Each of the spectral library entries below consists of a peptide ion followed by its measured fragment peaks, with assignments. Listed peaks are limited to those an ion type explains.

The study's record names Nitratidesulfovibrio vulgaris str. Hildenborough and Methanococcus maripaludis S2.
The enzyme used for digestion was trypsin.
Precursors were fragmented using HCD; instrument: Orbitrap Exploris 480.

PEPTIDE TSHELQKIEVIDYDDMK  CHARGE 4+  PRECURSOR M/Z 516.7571
104.05 14 imm(M)
110.07 10 imm(H)
129.10 54 y1-H2O
136.08 75 imm(Y)
147.11 28 y1
247.08 11 int DM
251.10 19 int DY-CO
278.15 43 y2
279.10 12 int DY
393.18 20 y3
394.13 19 int DYD
412.72 11 b7++
455.19 18 b4
469.26 20 b8++
508.21 47 y4
509.15 10 int DYDD
533.78 60 b9++
568.27 19 b5
583.32 54 b10++
671.27 56 y5
696.33 40 b6
768.29 12 y6-H2O
786.30 100 y6
824.42 13 b7
920.48 21 b8-NH3
How sure: very strong, 99%

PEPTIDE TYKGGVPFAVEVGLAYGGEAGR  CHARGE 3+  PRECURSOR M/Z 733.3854
102.05 8 imm(E)
120.08 9 imm(F)
136.08 22 imm(Y)
201.12 18 int VE-CO
219.11 7 int FA
229.12 12 int VE
286.14 7 int EVG
303.18 12 y3
316.17 14 int PFA
342.21 15 int KGGV
352.19 8 b7++
415.23 8 int VPFA
425.73 9 b8++
461.25 30 b9++
489.24 20 y5
510.78 14 b10++
544.28 14 int PFAVE
546.26 72 y6
575.30 15 b11++
606.33 31 b6
643.35 9 int PFAVEV
709.33 100 y7
780.36 76 y8
850.45 14 b8
893.45 30 y9
921.48 50 b9
950.47 96 y10
1020.56 18 b10
1049.54 27 y11
1149.60 22 b11
1178.59 19 y12
1305.68 12 b13
How sure: very strong, 99%

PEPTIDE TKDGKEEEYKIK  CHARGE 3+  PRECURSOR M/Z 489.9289
129.10 100 y1-H2O
130.09 8 y1-NH3
147.11 14 y1
186.12 4 int GK
212.14 4 b2-H2O
230.15 8 b2
260.20 6 y2
345.18 3 b3
388.29 3 y3
430.19 4 int DGKE
456.25 11 y11+++
460.74 4 y7-H2O++
483.93 16 p-H2O+++
533.80 4 y8++
551.36 7 y4
553.30 4 y9-H2O++
562.30 15 y9++
604.79 5 b10++
610.81 16 y10-H2O++
619.82 76 y10++
652.33 3 b11-H2O++
661.34 5 b11++
680.40 7 y5
683.87 11 y11++
809.44 9 y6
938.49 11 y7
1080.49 4 b9
How sure: very strong, 99%

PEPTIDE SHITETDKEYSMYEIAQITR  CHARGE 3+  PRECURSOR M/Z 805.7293
136.08 19 imm(Y)
175.12 7 y1
197.10 9 a2
225.10 100 b2
276.17 8 y2
293.12 5 int EY
338.18 41 b3
389.25 8 y3
439.23 7 b4
512.24 6 b9-H2O++
517.31 18 y4
521.25 10 b9++
568.27 7 b5
588.35 46 y5
602.78 6 b10++
637.29 7 b11-H2O++
646.30 8 b11++
701.43 39 y6
711.82 5 b12++
784.35 14 b7
830.48 44 y7
857.87 9 b14++
924.45 6 y15++
980.47 6 y16-NH3++
993.54 47 y8
1039.50 29 y17++
1087.52 7 y18-NH3++
1096.05 25 y18++
1124.58 20 y9
1211.62 30 y10
1374.68 18 y11
1503.72 9 y12
How sure: very strong, 99%